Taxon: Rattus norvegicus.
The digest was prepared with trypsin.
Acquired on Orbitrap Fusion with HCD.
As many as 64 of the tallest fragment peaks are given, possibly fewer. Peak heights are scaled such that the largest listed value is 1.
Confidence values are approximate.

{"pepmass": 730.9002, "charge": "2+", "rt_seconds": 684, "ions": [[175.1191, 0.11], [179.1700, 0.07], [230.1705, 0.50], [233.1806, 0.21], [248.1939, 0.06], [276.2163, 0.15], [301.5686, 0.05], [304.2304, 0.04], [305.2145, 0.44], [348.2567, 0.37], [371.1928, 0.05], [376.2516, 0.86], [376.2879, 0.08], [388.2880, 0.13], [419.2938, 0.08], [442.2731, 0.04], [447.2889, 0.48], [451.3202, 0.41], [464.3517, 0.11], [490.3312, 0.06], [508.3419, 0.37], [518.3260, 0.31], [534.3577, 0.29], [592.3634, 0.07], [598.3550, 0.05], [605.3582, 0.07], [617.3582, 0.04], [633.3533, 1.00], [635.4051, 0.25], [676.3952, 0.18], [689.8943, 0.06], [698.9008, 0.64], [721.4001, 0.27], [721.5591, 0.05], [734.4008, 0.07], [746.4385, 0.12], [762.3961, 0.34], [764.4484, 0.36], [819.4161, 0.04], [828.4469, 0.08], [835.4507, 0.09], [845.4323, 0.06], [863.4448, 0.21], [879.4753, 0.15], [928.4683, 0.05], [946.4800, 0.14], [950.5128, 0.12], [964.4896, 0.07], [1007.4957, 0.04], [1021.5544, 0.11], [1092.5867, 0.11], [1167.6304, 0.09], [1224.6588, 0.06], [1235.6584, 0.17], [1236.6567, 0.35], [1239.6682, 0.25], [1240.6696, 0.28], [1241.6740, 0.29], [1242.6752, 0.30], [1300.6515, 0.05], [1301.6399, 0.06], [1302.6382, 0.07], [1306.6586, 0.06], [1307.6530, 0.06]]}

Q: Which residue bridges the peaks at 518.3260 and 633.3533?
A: They sit 115.0273 apart, and that matches aspartate (D) (residue mass 115.0269).

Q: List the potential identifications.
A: (+304.21)-AAADETM(+15.99)K(+304.21)
Confidence: 0.99
Alternative assignments: none found

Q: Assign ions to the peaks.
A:
m/z 305.21: cleaved tag
m/z 348.26: a1
m/z 376.25: b1
m/z 419.29: a2
m/z 447.29: b2
m/z 451.32: y1
m/z 490.33: a3
m/z 518.33: b3
m/z 534.36: y2-CH4SO
m/z 598.36: y2
m/z 605.36: a4
m/z 633.35: b4
m/z 635.41: y3-CH4SO
m/z 698.90: prec-CH4SO(2+)
m/z 734.40: a5
m/z 762.40: b5
m/z 764.45: y4-CH4SO
m/z 828.45: y4
m/z 835.45: a6
m/z 845.43: b6-H2O
m/z 863.44: b6
m/z 879.48: y5-CH4SO
m/z 946.48: b7-CH4SO
m/z 950.51: y6-CH4SO
m/z 1021.55: y7-CH4SO